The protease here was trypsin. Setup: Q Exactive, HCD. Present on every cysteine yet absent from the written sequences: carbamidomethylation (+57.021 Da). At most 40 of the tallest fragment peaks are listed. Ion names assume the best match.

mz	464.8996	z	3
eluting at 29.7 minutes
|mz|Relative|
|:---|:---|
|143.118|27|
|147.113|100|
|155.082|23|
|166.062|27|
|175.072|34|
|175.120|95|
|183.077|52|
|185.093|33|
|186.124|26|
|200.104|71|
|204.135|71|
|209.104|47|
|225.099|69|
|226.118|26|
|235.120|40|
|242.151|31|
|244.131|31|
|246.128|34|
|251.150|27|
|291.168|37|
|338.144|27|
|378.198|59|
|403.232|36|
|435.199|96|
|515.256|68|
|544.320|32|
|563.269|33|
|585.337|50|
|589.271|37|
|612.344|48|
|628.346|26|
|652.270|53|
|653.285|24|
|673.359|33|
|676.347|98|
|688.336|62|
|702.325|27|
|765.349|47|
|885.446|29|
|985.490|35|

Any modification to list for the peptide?
No modifications to list.

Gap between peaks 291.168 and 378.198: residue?
It works out to 87.030, which fits serine (S) (residue mass 87.032).

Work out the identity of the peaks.
147.113  y1 +K
204.135  y2 +G
291.168  y3 +S
378.198  y4 +S
515.256  y5 +H
628.346  y6 +I
985.490  y9 +EDI
200.104  b2 +AQ
652.270  b6
765.349  b7 +I
186.124  y2-H2O
183.077  b2-NH3
338.144  internal AHE

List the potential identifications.
AQAHEDIIHSSGK
Probability: 99%

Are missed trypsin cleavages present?
No site was missed.

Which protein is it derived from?
Quinone oxidoreductase (Cryz, Q6AYT0), residues 309 to 321.

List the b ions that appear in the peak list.
b2, b6 and b7.

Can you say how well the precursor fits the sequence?
Calculated m/z: 464.9004; error: -1.7 ppm.